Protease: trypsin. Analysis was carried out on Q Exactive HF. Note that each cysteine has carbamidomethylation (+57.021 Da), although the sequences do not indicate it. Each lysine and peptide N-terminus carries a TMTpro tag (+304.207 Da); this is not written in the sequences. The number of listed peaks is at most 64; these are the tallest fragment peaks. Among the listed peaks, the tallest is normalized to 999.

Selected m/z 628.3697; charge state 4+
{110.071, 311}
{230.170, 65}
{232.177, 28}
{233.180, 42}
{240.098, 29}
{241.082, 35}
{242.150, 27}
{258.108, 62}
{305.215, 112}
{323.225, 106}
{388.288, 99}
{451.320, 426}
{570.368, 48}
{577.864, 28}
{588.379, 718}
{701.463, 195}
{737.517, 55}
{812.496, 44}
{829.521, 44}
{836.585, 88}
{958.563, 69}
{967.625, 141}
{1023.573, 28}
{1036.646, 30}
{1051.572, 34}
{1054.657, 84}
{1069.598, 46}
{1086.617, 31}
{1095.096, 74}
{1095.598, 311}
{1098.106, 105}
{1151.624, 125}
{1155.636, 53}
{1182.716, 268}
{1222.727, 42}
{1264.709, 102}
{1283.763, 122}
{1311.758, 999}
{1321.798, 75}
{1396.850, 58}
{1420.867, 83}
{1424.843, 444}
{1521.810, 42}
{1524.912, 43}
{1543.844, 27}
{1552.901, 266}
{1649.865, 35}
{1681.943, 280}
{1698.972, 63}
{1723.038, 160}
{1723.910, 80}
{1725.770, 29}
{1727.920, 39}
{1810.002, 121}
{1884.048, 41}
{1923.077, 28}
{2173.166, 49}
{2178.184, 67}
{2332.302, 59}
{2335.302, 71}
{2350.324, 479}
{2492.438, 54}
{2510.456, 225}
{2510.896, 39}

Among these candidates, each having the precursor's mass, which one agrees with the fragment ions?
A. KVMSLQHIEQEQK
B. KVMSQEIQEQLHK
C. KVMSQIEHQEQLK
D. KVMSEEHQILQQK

Candidate B.

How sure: 0.99
Labelled peaks: imm(H) = 110.07 | internal QE-H2O = 240.10 | internal IQ = 242.15 | internal QE = 258.11 | intact tag = 305.22 | y1 = 451.32 | y2-H2O = 570.37 | y2 = 588.38 | y3 = 701.46 | b1 = 737.52 | y4-NH3 = 812.50 | y4 = 829.52 | b2 = 836.59 | y5 = 958.56 | b3 = 967.63 | b4-H2O = 1036.65 | b4 = 1054.66 | y6-NH3 = 1069.60 | y6 = 1086.62 | b5 = 1182.72 | a6 = 1283.76 | b6 = 1311.76 | a7 = 1396.85 | b7 = 1424.84 | a8 = 1524.91 | y10 = 1543.84 | b8 = 1552.90 | b9 = 1681.94 | b10 = 1810.00 | b11 = 1923.08 | prec = 2510.46